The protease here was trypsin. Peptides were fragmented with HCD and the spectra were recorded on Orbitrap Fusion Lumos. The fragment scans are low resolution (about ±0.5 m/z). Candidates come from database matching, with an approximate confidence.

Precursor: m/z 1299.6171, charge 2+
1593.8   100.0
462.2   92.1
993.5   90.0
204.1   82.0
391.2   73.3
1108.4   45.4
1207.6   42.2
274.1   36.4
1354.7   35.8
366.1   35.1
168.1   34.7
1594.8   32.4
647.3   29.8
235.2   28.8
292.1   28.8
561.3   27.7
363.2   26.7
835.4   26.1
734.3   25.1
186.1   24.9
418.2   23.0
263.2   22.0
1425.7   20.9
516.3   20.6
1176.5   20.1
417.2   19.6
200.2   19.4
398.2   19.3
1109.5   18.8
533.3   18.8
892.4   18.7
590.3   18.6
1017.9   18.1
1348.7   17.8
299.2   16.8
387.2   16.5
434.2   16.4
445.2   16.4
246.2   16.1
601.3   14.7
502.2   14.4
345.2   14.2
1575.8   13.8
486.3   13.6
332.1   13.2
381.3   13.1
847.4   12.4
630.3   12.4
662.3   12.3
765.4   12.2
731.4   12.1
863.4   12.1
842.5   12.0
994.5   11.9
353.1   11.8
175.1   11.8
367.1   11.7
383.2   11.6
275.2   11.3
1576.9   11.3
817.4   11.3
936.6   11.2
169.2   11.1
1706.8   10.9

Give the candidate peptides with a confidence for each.
VYQAVTDDLPAAFVDGTTSGGDGDVK
Confidence: 99%
Lower-ranked matches: none

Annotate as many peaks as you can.
246.2 (y2); 418.2 (y4); 533.3 (y5); 590.3 (y6); 647.3 (y7); 734.3 (y8); 835.4 (y9); 936.6 (y10); 993.5 (y11); 1108.4 (y12); 1207.6 (y13); 1354.7 (y14); 1425.7 (y15); 1593.8 (y17); 1706.8 (y18); 263.2 (b2); 391.2 (b3); 462.2 (b4); 561.3 (b5); 662.3 (b6); 892.4 (b8); 516.3 (y5-NH3); 630.3 (y7-NH3); 817.4 (y9-H2O); 1575.8 (y17-H2O); 445.2 (b4-NH3); 235.2 (a2); 363.2 (a3); 434.2 (a4); 994.5 (y11 13C); 1109.5 (y12 13C); 1576.9 (y17-H2O 13C); 1594.8 (y17 13C)

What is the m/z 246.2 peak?
At m/z 246.2: y2, corresponding to the last 2 residues (VK), charge 1+.